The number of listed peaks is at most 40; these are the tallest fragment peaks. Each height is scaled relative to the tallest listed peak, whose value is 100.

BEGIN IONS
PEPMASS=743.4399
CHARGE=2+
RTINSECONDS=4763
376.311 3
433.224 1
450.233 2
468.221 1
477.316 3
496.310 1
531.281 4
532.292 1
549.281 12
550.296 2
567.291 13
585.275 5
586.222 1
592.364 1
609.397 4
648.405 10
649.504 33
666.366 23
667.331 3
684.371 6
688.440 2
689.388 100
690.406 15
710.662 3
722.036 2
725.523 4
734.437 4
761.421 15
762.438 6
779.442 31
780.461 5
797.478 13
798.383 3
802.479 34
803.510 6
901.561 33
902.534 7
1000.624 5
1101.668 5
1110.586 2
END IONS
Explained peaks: 477.32 = y2 +TK(+229.16); 592.36 = y3 +D; 689.39 = y4 +P; 802.48 = y5 +L; 901.56 = y6 +V; 1000.62 = y7 +V; 1101.67 = y8 +T; 684.37 = b7; 797.48 = b8 +L; 1110.59 = b11 +PDT; 567.29 = b6-H2O; 666.37 = b7-H2O; 779.44 = b8-H2O; 734.44 = parent-H2O²⁺; 496.31 = internal PVTVV; 609.40 = internal PVTVVL
Top candidate: STPVTVVLPDTK(+229.16)
Probability correct: 99%
Mods: a TMT 6/10/11-plex tag on K12
Calculated mass: 1484.8653 Da
Precursor mass error: -0.0 ppm
Protein: 116 kDa U5 small nuclear ribonucleoprotein component (EFTUD2, Q15029)
Residues: 183-194
Species: Homo sapiens
Observed mass: 1484.865 Da
Order taken from the database: S1-V4

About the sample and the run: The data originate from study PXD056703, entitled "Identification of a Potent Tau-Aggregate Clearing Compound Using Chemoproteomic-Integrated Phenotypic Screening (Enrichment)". Sample: Homo sapiens. Live SH-SY5Y cells treated with probe (5 µM) ± competitor (25 µM) 30 min; lysis, CuAAC click to biotin-azide, MeOH/CHCl3 precipitation, reduction/alkylation, streptavidin enrichment, on-bead trypsin digestion, TMT labelling, fractionation; Orbitrap Fusion Lumos. Sample details: strain: SH-SY5Y; material: cell lysate; extract: streptavidin enrichment of probe-labelled proteins. Proteins were proteolysed with trypsin. Instrument: Orbitrap Fusion Lumos (fragmentation by CID).